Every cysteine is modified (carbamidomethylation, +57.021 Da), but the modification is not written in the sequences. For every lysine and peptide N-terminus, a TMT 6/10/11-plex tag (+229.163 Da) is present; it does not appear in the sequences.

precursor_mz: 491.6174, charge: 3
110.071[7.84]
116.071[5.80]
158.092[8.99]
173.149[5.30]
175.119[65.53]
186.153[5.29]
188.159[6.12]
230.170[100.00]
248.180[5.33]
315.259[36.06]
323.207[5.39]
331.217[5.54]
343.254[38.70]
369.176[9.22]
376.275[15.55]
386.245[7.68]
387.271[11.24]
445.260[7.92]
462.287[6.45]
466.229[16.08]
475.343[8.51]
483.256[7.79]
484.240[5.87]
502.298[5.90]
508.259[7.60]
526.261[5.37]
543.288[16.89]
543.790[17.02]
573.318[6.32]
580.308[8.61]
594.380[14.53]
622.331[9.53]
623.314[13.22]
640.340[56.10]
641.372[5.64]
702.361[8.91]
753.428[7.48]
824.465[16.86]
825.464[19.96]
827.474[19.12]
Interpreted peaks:
ion	m/z
y1	175.119
y3	387.271
y4	502.298
y6++	386.245
b1	331.217
b2	445.260
b3	573.318
b4	702.361
b7++	543.790
y1-NH3	158.092
y5-NH3	641.372
tag ion	230.170
Putative IDs:
1. TNQEIRDIVR, 99%
PTMs: only the fixed ones
Precursor error: -0.4 ppm
Intensity explained: 40%
Species: Mus musculus

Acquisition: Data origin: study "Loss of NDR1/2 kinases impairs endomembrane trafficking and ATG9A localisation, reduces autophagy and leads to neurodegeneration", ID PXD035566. The sample under study is from Mus musculus. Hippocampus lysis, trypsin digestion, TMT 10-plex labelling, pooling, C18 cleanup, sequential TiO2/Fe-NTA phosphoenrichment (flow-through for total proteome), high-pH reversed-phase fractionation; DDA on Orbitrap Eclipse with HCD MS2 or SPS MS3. The peptides come from proteins digested with trypsin. MS instrument: Orbitrap Eclipse | fragmentation: HCD.